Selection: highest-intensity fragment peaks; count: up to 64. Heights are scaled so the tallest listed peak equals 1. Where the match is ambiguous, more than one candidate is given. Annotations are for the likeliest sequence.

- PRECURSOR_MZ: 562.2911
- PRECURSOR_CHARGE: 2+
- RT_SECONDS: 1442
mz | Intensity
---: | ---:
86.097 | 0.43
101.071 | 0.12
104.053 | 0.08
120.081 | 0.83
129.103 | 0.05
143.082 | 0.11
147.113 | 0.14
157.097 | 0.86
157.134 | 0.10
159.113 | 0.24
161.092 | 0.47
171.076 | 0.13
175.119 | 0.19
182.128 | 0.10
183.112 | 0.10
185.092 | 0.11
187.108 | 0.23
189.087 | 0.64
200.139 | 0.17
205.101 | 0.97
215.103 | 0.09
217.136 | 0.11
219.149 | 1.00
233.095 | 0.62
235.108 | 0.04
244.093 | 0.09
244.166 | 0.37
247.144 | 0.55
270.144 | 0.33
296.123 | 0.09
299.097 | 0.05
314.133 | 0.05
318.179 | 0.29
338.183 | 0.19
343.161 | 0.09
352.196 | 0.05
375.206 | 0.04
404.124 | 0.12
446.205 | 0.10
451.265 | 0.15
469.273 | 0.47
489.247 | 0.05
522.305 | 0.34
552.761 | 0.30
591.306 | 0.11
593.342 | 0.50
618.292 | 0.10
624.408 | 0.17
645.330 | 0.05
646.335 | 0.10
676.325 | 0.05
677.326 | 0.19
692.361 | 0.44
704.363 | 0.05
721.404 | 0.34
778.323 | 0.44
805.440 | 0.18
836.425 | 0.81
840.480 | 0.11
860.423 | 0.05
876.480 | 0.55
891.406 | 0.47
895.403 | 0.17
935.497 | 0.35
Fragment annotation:
y1 175.119
y2 338.183
y3 451.265
y4 522.305
y5 593.342
y6 721.404
y7 836.425
y8 935.497
b2 189.087
b2-H2O 171.076
b3-H2O 270.144
a2 161.092
internal-VDQ 343.161
Imm-L/I 86.097
Imm-Q 101.071
Candidate: TSVDQAALYR (0.99)
Modified residues: none | Molecular formula: C48H78N14O17 | Bond coverage: 8 of 9 | Species: Psylliodes chrysocephalus | Precursor neutral mass: 1122.568 Da | Residues whose order the peaks leave open: T1-S2

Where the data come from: The analysed material came from Psylliodes chrysocephalus. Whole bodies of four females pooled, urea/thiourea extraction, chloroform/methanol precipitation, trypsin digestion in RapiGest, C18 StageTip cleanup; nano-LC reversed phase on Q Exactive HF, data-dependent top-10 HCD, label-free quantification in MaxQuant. Recorded for this sample: material: whole body, adult females (pool of 4). The proteins had been digested by trypsin. MS/MS fragmentation: HCD.